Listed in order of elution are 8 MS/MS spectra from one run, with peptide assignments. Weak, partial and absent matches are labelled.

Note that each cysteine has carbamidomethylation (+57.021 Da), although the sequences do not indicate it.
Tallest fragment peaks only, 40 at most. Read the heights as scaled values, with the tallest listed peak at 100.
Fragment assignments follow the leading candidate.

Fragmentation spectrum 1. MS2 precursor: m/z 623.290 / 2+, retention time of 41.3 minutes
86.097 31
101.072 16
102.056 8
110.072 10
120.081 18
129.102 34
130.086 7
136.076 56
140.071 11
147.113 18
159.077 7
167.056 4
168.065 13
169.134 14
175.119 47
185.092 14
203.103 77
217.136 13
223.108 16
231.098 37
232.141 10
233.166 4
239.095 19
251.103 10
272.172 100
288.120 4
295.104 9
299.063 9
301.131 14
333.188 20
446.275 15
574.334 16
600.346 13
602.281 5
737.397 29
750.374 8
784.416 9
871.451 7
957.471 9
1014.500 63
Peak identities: [(86.10, "imm. L/I"), (101.07, "imm. Q"), (102.06, "imm. E"), (136.08, "imm. Y"), (159.08, "TG internal"), (175.12, "y1"), (203.10, "a2"), (231.10, "b2"), (232.14, "y2"), (288.12, "b3"), (333.19, "y3"), (446.28, "y4"), (574.33, "y5"), (737.40, "y6"), (957.47, "y8"), (1014.50, "y9")]
Peptide call: TEGGYYQITGR selected as M+1
Estimated confidence: 90%
Lower-ranked matches: -
Chemical formula: C54H81N15O19
Theoretical neutral mass: 1243.5833 Da
Bond coverage: 8 of 10
Protein's organism: Homo sapiens
Measured neutral mass: 1244.565 Da (M+1 peak)
Stretches of unproven order: T1-E2, G4-Y5

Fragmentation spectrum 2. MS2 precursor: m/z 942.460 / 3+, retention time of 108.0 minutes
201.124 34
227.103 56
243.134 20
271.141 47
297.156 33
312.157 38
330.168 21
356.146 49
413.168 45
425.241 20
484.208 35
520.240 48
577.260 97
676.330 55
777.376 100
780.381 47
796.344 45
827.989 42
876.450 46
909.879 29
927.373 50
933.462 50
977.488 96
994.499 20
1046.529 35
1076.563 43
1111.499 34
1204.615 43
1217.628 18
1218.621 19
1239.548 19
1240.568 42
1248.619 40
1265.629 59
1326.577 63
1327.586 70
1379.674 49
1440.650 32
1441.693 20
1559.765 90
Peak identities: [(201.12, "VT internal"), (227.10, "PE internal"), (271.14, "b3"), (297.16, "PAQ internal"), (356.15, "PEE internal"), (413.17, "PEEG internal"), (484.21, "PEEGA internal"), (520.24, "y6"), (577.26, "y7"), (676.33, "y8"), (777.38, "y9"), (780.38, "y17++"), (876.45, "y10"), (977.49, "y11"), (1076.56, "y12"), (1204.62, "y14"), (1248.62, "b13-NH3"), (1265.63, "b13"), (1559.77, "y17")]
Peptide call: NGVVDAWAGPAQVPEEGAVTVTVGGSGGDK selected as M+1
Estimated confidence: 85%
Lower-ranked matches: NGVVDAWAGPAQ(+0.98)VPEEGAVTVTVGGSGGDK [5%]
Chemical formula: C121H190N34O44
Theoretical neutral mass: 2823.3675 Da
Bond coverage: 10 of 29
Protein's organism: Homo sapiens
Measured neutral mass: 2824.358 Da (M+1 peak)
Stretches of unproven order: N1-V3, V4-V13, P14-E16, G17-A18, G25-K30

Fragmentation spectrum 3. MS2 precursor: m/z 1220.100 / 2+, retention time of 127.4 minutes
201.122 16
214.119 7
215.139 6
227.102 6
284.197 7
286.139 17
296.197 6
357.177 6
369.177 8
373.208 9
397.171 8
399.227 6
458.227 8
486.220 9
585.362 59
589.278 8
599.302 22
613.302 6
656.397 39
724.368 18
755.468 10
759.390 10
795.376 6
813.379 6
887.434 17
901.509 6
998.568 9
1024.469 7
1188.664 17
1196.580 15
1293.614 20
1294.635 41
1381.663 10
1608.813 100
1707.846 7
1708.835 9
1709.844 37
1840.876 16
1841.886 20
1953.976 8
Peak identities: [(227.10, "PE internal"), (284.20, "GLL internal"), (286.14, "N(+0.98)GL internal"), (399.23, "N(+0.98)GLL internal"), (458.23, "a5"), (486.22, "b5"), (585.36, "y5"), (599.30, "b6"), (656.40, "y6"), (755.47, "y7"), (813.38, "b8-H2O"), (998.57, "y9-H2O"), (1188.66, "y11"), (1608.81, "y14"), (1709.84, "y15"), (1840.88, "y16"), (1841.89, "y16 isotope"), (1953.98, "y17")]
Peptide call: AEN(+0.98)GLLMTPCYTANFVAPEVLK
Estimated confidence: 90%
Lower-ranked matches: -
Chemical formula: C109H171N25O34S2
Theoretical neutral mass: 2438.1862 Da
Bond coverage: 8 of 21
Measured neutral mass: 2438.185 Da
Stretches of unproven order: A1-L5, P9-Y11, T12-F15, P18-K22

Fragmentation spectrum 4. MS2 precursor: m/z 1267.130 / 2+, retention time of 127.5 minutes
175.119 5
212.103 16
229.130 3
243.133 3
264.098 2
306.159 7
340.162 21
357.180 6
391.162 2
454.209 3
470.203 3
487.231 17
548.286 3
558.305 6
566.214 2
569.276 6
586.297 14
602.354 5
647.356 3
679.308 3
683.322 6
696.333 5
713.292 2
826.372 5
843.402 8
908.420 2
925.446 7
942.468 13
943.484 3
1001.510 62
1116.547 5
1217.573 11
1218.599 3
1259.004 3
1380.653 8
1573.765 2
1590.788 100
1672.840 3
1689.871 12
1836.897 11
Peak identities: [(175.12, "y1"), (212.10, "NP internal"), (243.13, "b2"), (306.16, "y2"), (340.16, "PNQ internal"), (357.18, "b3"), (454.21, "NPNQ internal"), (487.23, "PNQF internal"), (548.29, "y4"), (586.30, "PNQFV internal"), (647.36, "y5"), (679.31, "b6-NH3"), (696.33, "b6"), (826.37, "b7-NH3"), (843.40, "b7"), (925.45, "b8-NH3"), (942.47, "b8"), (1001.51, "y8"), (1116.55, "y9"), (1217.57, "y10"), (1380.65, "y11"), (1573.77, "y13-NH3"), (1590.79, "y13"), (1672.84, "y14-NH3"), (1689.87, "y14"), (1836.90, "y15")]
Peptide call: IENPNQFVPLYTDPQEVLEMR selected as M+1
Estimated confidence: 90%
Lower-ranked matches: -
Chemical formula: C113H174N28O36S
Theoretical neutral mass: 2531.2366 Da
Bond coverage: 13 of 20
Protein's organism: Homo sapiens
Measured neutral mass: 2532.245 Da (M+1 peak)
Stretches of unproven order: I1-E2, P4-Q6, P9-L10, P14-E16, L18-E19

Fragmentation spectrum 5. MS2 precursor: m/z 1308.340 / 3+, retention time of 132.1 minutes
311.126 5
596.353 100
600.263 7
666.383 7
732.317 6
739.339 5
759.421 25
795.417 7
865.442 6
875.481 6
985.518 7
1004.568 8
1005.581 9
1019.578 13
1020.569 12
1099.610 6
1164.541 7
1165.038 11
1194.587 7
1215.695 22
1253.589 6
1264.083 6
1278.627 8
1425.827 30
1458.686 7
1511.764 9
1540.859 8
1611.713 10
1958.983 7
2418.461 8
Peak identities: [(596.35, "y5"), (600.26, "PVSSND internal"), (759.42, "y6"), (1019.58, "y8"), (1164.54, "b12-H2O"), (1215.70, "y10"), (1253.59, "b13"), (1425.83, "y12"), (1540.86, "y13"), (1958.98, "b20-NH3")]
Peptide call: TVPVSSNDTPPSALQEAAPLTSSMDPLPVFLYPPVQR selected as M+1
Estimated confidence: 55%
Lower-ranked matches: -
Measured neutral mass: 3921.998 Da (M+1 peak)

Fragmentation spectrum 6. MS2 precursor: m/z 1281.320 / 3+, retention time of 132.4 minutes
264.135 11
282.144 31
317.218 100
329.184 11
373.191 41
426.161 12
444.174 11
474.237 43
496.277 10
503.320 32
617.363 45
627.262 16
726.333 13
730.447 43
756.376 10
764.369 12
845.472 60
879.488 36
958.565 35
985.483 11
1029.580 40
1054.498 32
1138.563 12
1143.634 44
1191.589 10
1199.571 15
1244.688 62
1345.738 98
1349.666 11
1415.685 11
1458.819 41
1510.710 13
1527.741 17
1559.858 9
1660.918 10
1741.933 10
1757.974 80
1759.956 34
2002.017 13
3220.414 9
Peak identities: [(317.22, "y3"), (329.18, "TNI internal"), (373.19, "b3"), (444.17, "QADE internal"), (474.24, "b4"), (503.32, "y5"), (617.36, "y6"), (627.26, "PDADLD internal"), (730.45, "y7"), (845.47, "y8"), (879.49, "y17++"), (958.57, "y9"), (985.48, "b9"), (1029.58, "y10"), (1143.63, "y11"), (1199.57, "b11"), (1244.69, "y12"), (1345.74, "y13"), (1458.82, "y14"), (1510.71, "b14-NH3"), (1527.74, "b14"), (1559.86, "y15"), (1660.92, "y16"), (1757.97, "y17"), (2002.02, "y19")]
Peptide call: MIQTPDADLDVTNIIQADEPTTLTTNALDLNSVLGK selected as M+1
Estimated confidence: 85%
Lower-ranked matches: -
Chemical formula: C164H274N42O61S
Theoretical neutral mass: 3839.9350 Da
Bond coverage: 20 of 35
Protein's organism: Homo sapiens
Measured neutral mass: 3840.938 Da (M+1 peak)
Stretches of unproven order: M1-Q3, P5-L9, D10-V11, T12-I14, I15-A17, D18-E19, S32-V33, L34-K36

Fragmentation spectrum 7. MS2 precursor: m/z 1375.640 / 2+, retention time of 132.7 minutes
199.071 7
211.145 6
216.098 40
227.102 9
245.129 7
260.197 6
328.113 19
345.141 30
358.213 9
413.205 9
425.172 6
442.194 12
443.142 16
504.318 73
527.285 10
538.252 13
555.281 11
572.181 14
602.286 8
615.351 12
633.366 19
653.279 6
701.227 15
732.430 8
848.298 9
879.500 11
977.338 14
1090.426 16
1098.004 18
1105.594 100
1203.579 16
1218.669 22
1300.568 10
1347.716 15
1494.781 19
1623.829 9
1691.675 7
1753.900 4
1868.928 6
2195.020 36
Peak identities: [(199.07, "b2-NH3"), (211.15, "PL internal"), (216.10, "b2"), (227.10, "EP internal"), (245.13, "PF internal"), (260.20, "y2"), (328.11, "b3-NH3"), (345.14, "b3"), (358.21, "PFL internal"), (425.17, "b4-NH3"), (442.19, "b4"), (443.14, "PDDD internal"), (504.32, "y4"), (527.29, "a5"), (538.25, "b5-NH3"), (555.28, "b5"), (572.18, "PDDDE internal"), (602.29, "PEFVE internal"), (615.35, "y5-H2O"), (633.37, "y5"), (653.28, "PLPDDD internal"), (701.23, "PDDDEE internal"), (732.43, "y6"), (879.50, "y7"), (1098.00, "y18++"), (1105.59, "y9"), (1218.67, "y10"), (1347.72, "y11"), (1494.78, "y12"), (1623.83, "y13"), (2195.02, "y18")]
Peptide call: SQEPLPDDDEEFELPEFVEPFLK selected as M+1
Estimated confidence: 90%
Lower-ranked matches: -
Chemical formula: C126H181N25O44
Theoretical neutral mass: 2748.2694 Da
Bond coverage: 14 of 22
Protein's organism: Homo sapiens
Measured neutral mass: 2749.265 Da (M+1 peak)
Stretches of unproven order: S1-Q2, P6-E10, P15-E16, P20-F21, L22-K23

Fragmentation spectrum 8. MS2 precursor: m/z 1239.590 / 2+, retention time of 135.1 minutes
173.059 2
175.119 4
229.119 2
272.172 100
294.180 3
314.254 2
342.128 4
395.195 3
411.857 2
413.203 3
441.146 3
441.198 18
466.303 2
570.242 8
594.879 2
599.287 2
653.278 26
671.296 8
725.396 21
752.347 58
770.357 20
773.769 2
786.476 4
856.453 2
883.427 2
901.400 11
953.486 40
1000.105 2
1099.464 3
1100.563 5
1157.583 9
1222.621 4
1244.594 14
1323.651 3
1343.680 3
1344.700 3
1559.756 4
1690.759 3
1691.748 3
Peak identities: [(175.12, "y1"), (229.12, "EV internal"), (272.17, "y2"), (342.13, "b3-NH3"), (441.20, "b4-NH3"), (570.24, "b5-NH3"), (671.30, "b6-NH3"), (725.40, "y6"), (770.36, "b7-NH3"), (901.40, "b8-NH3"), (953.49, "y8"), (1100.56, "y9"), (1157.58, "y10"), (1343.68, "y12"), (1559.76, "y14")]
Peptide call: QTEVETVMSEVSGFPMPQLDPR selected as M+1
Estimated confidence: 85%
Lower-ranked matches: Q(+0.98)TEVETVMSEVSGFPMPQLDPR [5%]
Chemical formula: C106H169N27O37S2
Theoretical neutral mass: 2476.1614 Da
Bond coverage: 8 of 21
Protein's organism: Homo sapiens
Measured neutral mass: 2477.165 Da (M+1 peak)
Stretches of unproven order: Q1-M8, S9-E10, V11-S12, P15-M16, P17-D20

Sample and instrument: The sample under study is from Homo sapiens. Erythroid cells differentiated in culture from cord blood; proteins digested, peptides separated into 4 SCX fractions, label-free LC-MS/MS on Q Exactive. Conditions of this sample: material: erythroid cells differentiated from umbilical cord blood; fraction: SCX fraction 4; method: label-free, Q Exactive. Cleavage enzyme: trypsin. The method of fragmentation was HCD.